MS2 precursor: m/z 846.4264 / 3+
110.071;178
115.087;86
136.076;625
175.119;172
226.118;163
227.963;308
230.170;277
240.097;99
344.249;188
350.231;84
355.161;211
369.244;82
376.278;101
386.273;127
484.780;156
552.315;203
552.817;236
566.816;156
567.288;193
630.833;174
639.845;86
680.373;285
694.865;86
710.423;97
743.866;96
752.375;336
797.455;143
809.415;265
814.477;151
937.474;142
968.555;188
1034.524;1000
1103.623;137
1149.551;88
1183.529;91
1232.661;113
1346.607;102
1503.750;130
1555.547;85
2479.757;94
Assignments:
175.12 → y1 +R
567.29 → y4 +YQT
680.37 → y5 +I
809.42 → y6 +E
937.47 → y7 +Q
1034.52 → y8 +P
1149.55 → y9 +D
386.27 → b1 +[TMT6plex]-R
814.48 → b5
968.56 → b7 +PG
484.78 → b7(2+)
630.83 → b9(2+) +YE
694.87 → b10(2+) +Q
1503.75 → b11 +D
752.38 → b11(2+)
710.42 → b4-17
797.46 → b5-17
743.87 → b11-17(2+)
226.12 → int(PQ)
355.16 → int(PQE)
136.08 → imm(Y)
230.17 → cleaved tag
Candidate: [TMT6plex]-RPMISPGYEQDPQEIYQTR, near certain
Monoisotopic mass: 2536.2583 Da
Mass error: -0.4 ppm
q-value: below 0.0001
Protein's organism: Drosophila melanogaster
Observed mass: 2536.257 Da
Residues whose order the peaks leave open: P2-S5, P6-G7, Y8-E9, Y16-T18

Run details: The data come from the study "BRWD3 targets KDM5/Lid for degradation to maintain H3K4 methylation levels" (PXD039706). Sample origin: Drosophila melanogaster. The study asks how the Cul4-DDB1 substrate receptor BRWD3 controls H3K4 methylation in Drosophila. Anti-HA immunoprecipitates from embryos expressing BRWD3-HA and from Oregon-R control embryos (three biological replicates each) were TMT-labelled, pooled and analysed together to find BRWD3 interactors. Experimental condition: material: embryos; time: 18-24 h after egg laying; extract: anti-HA immunoprecipitation; mixed conditions: BRWD3-HA IP and Oregon-R control IP, 3 replicates each. The peptides come from proteins digested with trypsin. Acquired on Orbitrap Fusion with HCD.